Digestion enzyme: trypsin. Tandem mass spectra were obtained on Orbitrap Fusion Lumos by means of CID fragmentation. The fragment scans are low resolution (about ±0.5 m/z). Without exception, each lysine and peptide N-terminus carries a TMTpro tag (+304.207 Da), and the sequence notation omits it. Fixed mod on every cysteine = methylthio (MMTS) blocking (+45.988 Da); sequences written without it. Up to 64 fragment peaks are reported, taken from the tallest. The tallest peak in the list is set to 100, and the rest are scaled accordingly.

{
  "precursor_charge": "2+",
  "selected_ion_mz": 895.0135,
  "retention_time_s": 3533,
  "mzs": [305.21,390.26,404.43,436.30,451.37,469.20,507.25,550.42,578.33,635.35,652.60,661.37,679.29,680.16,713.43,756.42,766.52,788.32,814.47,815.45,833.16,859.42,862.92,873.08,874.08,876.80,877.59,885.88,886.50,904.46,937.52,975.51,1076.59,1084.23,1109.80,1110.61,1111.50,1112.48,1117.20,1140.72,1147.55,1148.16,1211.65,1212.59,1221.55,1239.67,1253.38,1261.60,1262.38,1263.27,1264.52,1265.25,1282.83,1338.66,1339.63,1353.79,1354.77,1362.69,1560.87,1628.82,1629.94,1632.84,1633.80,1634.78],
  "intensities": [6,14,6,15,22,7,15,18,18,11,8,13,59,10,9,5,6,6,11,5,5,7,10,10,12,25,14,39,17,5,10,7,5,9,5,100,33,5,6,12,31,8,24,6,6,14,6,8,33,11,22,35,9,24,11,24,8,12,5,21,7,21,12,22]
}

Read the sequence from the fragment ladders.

At charge 2+, a precursor m/z of 895.0135 gives a neutral mass of 1788.012 Da.

y ladder, starting at 19.018 for water plus a proton, read from the C-terminus:
y1 451.37: +432.35 = K(+304.21)
y2 550.42: +99.05 = V
y3 713.43: +163.01 = Y
y4 814.47: +101.04 = T
y? 1110.61: +296.14 = tentatively C(+45.99) + F, or C(+45.99) + M(+15.99), order unknown
y? 1211.65: +101.04 = T
y? 1282.83: +71.18 = A
y? 1353.79: +70.96 = A
The gap from the last y ion to the whole peptide (MH+) is 435.23, which corresponds to M with the terminal +304.21

b-ion series, N-terminus onward, starting at 1.007 (a proton):
b1 436.30: +435.29 = M with the terminal +304.21
b2 507.25: +70.95 = A
b3 578.33: +71.08 = A
b4 679.29: +100.96 = T
b? 904.46: +225.17 = tentatively P + Q, order unknown
b? 975.51: +71.05 = A
b? 1076.59: +101.08 = T
b? 1239.67: +163.08 = Y
b? 1338.66: +98.99 = V
Gap between the last b ion and the whole peptide (MH+, less water): 432.35 = K(+304.21)

These steps get as far as MAAT<gap 225.17>ATYVK, leaving the gaps open.

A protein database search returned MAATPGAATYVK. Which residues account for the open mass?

PGA weighs 225.111, for the gap of 225.17.
Peptide mass: 1788.010 Da (calculated).

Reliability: 99%
Interpreted peaks:
451.37,y1
550.42,y2
713.43,y3
814.47,y4
1110.61,y8
1211.65,y9
1282.83,y10
1353.79,y11
436.30,b1
507.25,b2
578.33,b3
679.29,b4
904.46,b7
975.51,b8
1076.59,b9
1239.67,b10
1338.66,b11
661.37,b4-H2O
1221.55,b10-H2O
885.88,precursor-H2O 2+
680.16,b4 isotope
1111.50,y8 isotope
1212.59,y9 isotope
1339.63,b11 isotope
1354.77,y11 isotope